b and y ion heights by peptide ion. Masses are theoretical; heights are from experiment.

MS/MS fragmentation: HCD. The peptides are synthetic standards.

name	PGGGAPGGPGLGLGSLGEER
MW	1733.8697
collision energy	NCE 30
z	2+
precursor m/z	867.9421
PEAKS
1) 175.119 (82) y(1)
2) 212.103 (117) b(3)
3) 269.124 (218) b(4)
4) 304.162 (119) y(2)
5) 340.162 (671) b(5)
6) 433.204 (17) y(3)
7) 437.214 (67) b(6)
8) 490.226 (95) y(4)
9) 494.236 (68) b(7)
10) 551.257 (119) b(8)
11) 592.817 (84) y(12) 2+
12) 603.310 (55) y(5)
13) 621.328 (46) y(13) 2+
14) 648.310 (12) b(9)
15) 649.839 (10) y(14) 2+
16) 690.342 (62) y(6)
17) 698.365 (987) y(15) 2+
18) 705.331 (27) b(10)
19) 733.884 (82) y(16) 2+
20) 747.363 (225) y(7)
21) 790.905 (13) y(18) 2+
22) 818.416 (66) b(11)
23) 819.416 (48) y(19) 2+
24) 860.447 (81) y(8)
25) 875.437 (20) b(12)
26) 917.469 (401) y(9)
27) 988.521 (35) b(13)
28) 1030.553 (64) y(10)
29) 1087.574 (42) y(11)
30) 1132.575 (17) b(15)
31) 1184.627 (279) y(12)
32) 1241.648 (137) y(13)
33) 1245.659 (18) b(16)
34) 1298.670 (158) y(14)
35) 1395.723 (999) y(15)
36) 1431.723 (13) b(18)
37) 1466.760 (27) y(16)
38) 1523.781 (14) y(17)
39) 1580.803 (20) y(18)
40) 1637.824 (23) y(19)
END

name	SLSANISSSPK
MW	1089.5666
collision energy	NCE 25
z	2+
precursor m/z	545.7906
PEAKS
1) 147.113 (157) y(1)
2) 201.123 (662) b(2)
3) 244.166 (106) y(2)
4) 288.155 (113) b(3)
5) 331.198 (55) y(3)
6) 359.193 (39) b(4)
7) 366.698 (18) y(7) 2+
8) 418.230 (48) y(4)
9) 445.733 (141) y(9) 2+
10) 502.275 (78) y(10) 2+
11) 505.262 (282) y(5)
12) 586.320 (51) b(6)
13) 618.346 (106) y(6)
14) 803.426 (178) y(8)
15) 890.458 (999) y(9)
END

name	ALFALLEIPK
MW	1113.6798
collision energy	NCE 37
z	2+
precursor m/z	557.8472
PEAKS
1) 147.113 (125) y(1)
2) 185.128 (411) b(2)
3) 244.166 (999) y(2)
4) 332.197 (378) b(3)
5) 357.250 (132) y(3)
6) 403.234 (68) b(4)
7) 486.292 (104) y(4)
8) 599.376 (179) y(5)
9) 712.460 (238) y(6)
10) 783.497 (230) y(7)
11) 930.566 (129) y(8)
END

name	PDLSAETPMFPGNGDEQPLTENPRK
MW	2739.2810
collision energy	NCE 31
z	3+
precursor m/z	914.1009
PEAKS
1) 147.113 (26) y(1)
2) 213.087 (692) b(2)
3) 326.171 (332) b(3)
4) 372.704 (24) y(6) 2+
5) 400.267 (177) y(3)
6) 413.203 (167) b(4)
7) 477.772 (289) y(8) 2+
8) 484.240 (111) b(5)
9) 514.310 (205) y(4)
10) 606.323 (16) y(10) 2+
11) 613.283 (228) b(6)
12) 643.352 (137) y(5)
13) 692.347 (38) y(12) 2+
14) 714.330 (315) b(7)
15) 744.400 (278) y(6)
16) 749.368 (26) y(13) 2+
17) 777.879 (35) y(14) 2+
18) 811.383 (45) b(8)
19) 826.405 (908) y(15) 2+
20) 857.484 (86) y(7)
21) 899.940 (277) y(16) 2+
22) 942.424 (119) b(9)
23) 954.537 (999) y(8)
24) 965.460 (28) y(17) 2+
25) 1013.986 (505) y(18) 2+
26) 1064.510 (152) y(19) 2+
27) 1082.595 (128) y(9)
28) 1089.492 (135) b(10)
29) 1129.031 (49) y(20) 2+
30) 1164.550 (63) y(21) 2+
31) 1208.066 (74) y(22) 2+
32) 1211.638 (142) y(10)
33) 1264.608 (32) y(23) 2+
34) 1326.665 (46) y(11)
35) 1383.686 (78) y(12)
36) 1497.729 (25) y(13)
37) 1554.751 (52) y(14)
38) 1651.803 (292) y(15)
39) 1798.872 (23) y(16)
END

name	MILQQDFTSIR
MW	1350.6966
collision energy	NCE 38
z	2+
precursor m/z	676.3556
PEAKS
1) 175.119 (390) y(1)
2) 245.132 (819) b(2)
3) 288.203 (100) y(2)
4) 358.216 (154) b(3)
5) 375.235 (227) y(3)
6) 476.283 (289) y(4)
7) 486.274 (26) b(4)
8) 623.351 (904) y(5)
9) 738.378 (567) y(6)
10) 866.437 (999) y(7)
11) 977.476 (458) b(8)
12) 994.495 (654) y(8)
13) 1107.579 (869) y(9)
14) 1220.663 (55) y(10)
END

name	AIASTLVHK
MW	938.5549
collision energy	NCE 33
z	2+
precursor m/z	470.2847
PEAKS
1) 147.113 (63) y(1)
2) 185.128 (570) b(2)
3) 256.166 (78) b(3)
4) 284.172 (636) y(2)
5) 299.190 (14) y(5) 2+
6) 342.706 (36) y(6) 2+
7) 343.198 (14) b(4)
8) 378.224 (75) y(7) 2+
9) 383.240 (164) y(3)
10) 434.766 (34) y(8) 2+
11) 496.324 (78) y(4)
12) 557.329 (8) b(6)
13) 597.372 (116) y(5)
14) 684.404 (329) y(6)
15) 755.441 (999) y(7)
16) 793.457 (4) b(8)
17) 868.525 (16) y(8)
END

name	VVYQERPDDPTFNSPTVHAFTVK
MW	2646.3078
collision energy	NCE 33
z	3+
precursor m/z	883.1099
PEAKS
1) 147.113 (229) y(1)
2) 199.144 (446) b(2)
3) 246.181 (96) y(2)
4) 347.229 (95) y(3)
5) 351.700 (86) y(6) 2+
6) 362.207 (33) b(3)
7) 401.235 (35) y(7) 2+
8) 451.758 (26) y(8) 2+
9) 494.297 (190) y(4)
10) 500.285 (309) y(9) 2+
11) 543.801 (84) y(10) 2+
12) 551.762 (85) b(9) 2+
13) 565.334 (285) y(5)
14) 600.288 (27) b(10) 2+
15) 650.812 (76) b(11) 2+
16) 674.356 (51) y(12) 2+
17) 702.393 (411) y(6)
18) 773.407 (52) y(14) 2+
19) 775.410 (155) b(6)
20) 801.462 (124) y(7)
21) 902.509 (155) y(8)
22) 987.489 (185) b(8)
23) 999.562 (722) y(9)
24) 1086.594 (254) y(10)
25) 1102.516 (999) b(9)
26) 1143.561 (78) y(20) 2+
27) 1200.637 (261) y(11)
28) 1225.093 (105) y(21) 2+
29) 1300.617 (228) b(11)
30) 1347.706 (99) y(12)
31) 1447.685 (64) b(12)
32) 1545.806 (59) y(14)
33) 1561.728 (59) b(13)
34) 1648.760 (60) b(14)
END

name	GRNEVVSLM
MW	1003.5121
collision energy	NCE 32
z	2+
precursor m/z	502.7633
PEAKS
1) 150.058 (782) y(1)
2) 263.142 (322) y(2)
3) 278.646 (30) b(5) 2+
4) 328.173 (28) b(3)
5) 328.180 (28) b(6) 2+
6) 371.696 (34) b(7) 2+
7) 457.215 (225) b(4)
8) 556.284 (414) b(5)
9) 655.352 (459) b(6)
10) 742.384 (999) b(7)
11) 855.468 (365) b(8)
END